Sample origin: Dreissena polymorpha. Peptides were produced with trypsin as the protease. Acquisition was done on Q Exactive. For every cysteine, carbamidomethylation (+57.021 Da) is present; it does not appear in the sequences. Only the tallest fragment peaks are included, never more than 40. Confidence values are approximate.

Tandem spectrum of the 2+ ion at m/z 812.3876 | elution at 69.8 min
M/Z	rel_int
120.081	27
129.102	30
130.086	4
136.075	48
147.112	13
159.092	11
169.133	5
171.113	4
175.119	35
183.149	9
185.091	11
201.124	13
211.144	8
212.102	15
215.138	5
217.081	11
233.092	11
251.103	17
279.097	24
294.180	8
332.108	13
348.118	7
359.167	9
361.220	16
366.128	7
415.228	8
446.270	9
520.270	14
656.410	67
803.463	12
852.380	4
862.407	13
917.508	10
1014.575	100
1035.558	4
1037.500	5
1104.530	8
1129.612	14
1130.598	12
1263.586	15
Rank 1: YDSEDPNFPLTGLR
How sure: secure, 99%
Chemical formula: C72H106N18O25
Calculated monoisotopic mass: 1622.7577 Da
Precursor mass error: +1.8 ppm
Share of listed intensity explained: 67%
Bond coverage: 9 of 13
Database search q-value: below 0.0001
Measured neutral mass: 1622.761 Da
Residues whose order the peaks leave open: Y1-D2, P9-L10, T11-L13
Explained peaks:
mz,ion
120.081,imm F
136.075,imm Y
171.113,internal GL
175.119,y(1)
183.149,internal PL-28
211.144,internal PL
212.102,internal PN
215.138,internal LT
217.081,internal SE
251.103,a(2)
279.097,b(2)
332.108,internal DSE
348.118,b(3)-18
366.128,b(3)
446.270,y(4)
656.410,y(6)
803.463,y(7)
917.508,y(8)
1014.575,y(9)
1129.612,y(10)